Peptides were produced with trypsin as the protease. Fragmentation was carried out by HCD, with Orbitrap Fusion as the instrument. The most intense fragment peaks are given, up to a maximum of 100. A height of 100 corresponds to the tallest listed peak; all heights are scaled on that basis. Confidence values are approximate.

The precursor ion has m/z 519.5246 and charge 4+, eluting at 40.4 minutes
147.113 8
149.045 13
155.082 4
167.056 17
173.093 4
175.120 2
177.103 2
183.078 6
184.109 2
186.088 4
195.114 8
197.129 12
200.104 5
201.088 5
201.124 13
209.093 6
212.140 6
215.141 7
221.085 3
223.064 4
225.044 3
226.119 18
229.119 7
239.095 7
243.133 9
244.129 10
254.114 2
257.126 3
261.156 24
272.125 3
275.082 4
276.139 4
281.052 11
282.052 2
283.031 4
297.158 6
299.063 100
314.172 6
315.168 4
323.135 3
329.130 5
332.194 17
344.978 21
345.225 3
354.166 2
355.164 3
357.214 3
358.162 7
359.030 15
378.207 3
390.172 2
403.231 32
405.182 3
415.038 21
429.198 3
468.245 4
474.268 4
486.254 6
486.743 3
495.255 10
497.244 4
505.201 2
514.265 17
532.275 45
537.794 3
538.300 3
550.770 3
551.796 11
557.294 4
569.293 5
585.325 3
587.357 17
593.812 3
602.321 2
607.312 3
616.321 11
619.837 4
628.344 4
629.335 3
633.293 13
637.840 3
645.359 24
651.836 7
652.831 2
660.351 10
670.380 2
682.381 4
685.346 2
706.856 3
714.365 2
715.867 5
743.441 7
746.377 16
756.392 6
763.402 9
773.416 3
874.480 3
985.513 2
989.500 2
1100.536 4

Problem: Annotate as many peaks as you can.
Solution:
  147.11 y1 +K
  261.16 y2 +N
  332.19 y3 +A
  403.23 y4 +A
  532.28 y5 +E
  645.36 y6 +I
  773.42 y7 +Q
  276.14 b2 +KM[Oxidation]
  405.18 b3 +E
  633.29 b5 +ID
  746.38 b6 +L
  874.48 b7 +K
  989.50 b8 +D
  495.26 b8^2+
  551.80 b9^2+ +L
  616.32 b10^2+ +E
  651.84 b11^2+ +A
  715.87 b12^2+ +Q
  244.13 y2-NH3
  315.17 y3-NH3
  514.27 y5-H2O
  756.39 y7-NH3
  378.21 y7-H2O^2+
  212.14 b2-CH4SO
  569.29 b5-CH4SO
  682.38 b6-CH4SO
  486.25 b8-H2O^2+
  486.74 b8-NH3^2+
  607.31 b10-H2O^2+
  706.86 b12-H2O^2+
  763.40 b13-H2O^2+
  254.11 internal EAA-H2O
  257.13 internal AAN
  272.13 internal EAA
  314.17 internal LEA
  357.21 internal DLK
  358.16 internal EID
  390.17 internal M[Oxidation]EI
  429.20 internal DLEA
  505.20 internal M[Oxidation]EID

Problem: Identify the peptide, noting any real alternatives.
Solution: KM[Oxidation]EIDLKDLEAQIEAANK
Match probability: 99%